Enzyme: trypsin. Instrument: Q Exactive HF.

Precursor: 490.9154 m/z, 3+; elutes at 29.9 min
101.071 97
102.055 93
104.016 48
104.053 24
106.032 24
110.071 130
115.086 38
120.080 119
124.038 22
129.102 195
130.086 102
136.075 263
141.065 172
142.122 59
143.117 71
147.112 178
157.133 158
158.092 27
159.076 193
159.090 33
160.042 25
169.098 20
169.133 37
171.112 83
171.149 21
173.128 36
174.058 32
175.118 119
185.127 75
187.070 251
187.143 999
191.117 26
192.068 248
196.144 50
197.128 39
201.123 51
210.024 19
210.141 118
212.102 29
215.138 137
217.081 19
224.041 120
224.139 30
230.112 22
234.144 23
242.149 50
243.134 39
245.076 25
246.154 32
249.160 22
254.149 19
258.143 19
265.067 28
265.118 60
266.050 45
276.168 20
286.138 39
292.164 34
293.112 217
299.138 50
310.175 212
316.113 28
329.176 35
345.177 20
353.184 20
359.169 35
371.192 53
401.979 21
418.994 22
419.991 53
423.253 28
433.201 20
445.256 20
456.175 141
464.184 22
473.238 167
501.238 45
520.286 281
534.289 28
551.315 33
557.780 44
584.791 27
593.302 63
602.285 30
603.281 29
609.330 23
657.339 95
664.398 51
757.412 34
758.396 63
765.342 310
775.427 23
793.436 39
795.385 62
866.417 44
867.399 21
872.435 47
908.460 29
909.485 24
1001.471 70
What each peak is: [(102.055, "immonium E"), (110.071, "immonium H"), (120.080, "immonium F"), (158.092, "y1-NH3"), (159.076, "a2"), (175.118, "y1"), (187.070, "b2"), (258.143, "a3"), (276.168, "y2"), (286.138, "b3"), (329.176, "y5^2"), (371.192, "y6-NH3^2"), (501.238, "y8^2"), (520.286, "y4"), (557.780, "y9^2"), (584.791, "y10-NH3^2"), (593.302, "y10^2"), (657.339, "y5"), (758.396, "y6"), (872.435, "y7"), (1001.471, "y8")]
What it could be:
1. GEVALENTHPFTR - 99%
Modified residues: none | Chemical formula: C64H99N19O21 | Bonds covered: 10 of 12 | Residues whose order the peaks leave open: G1-E2, P10-F11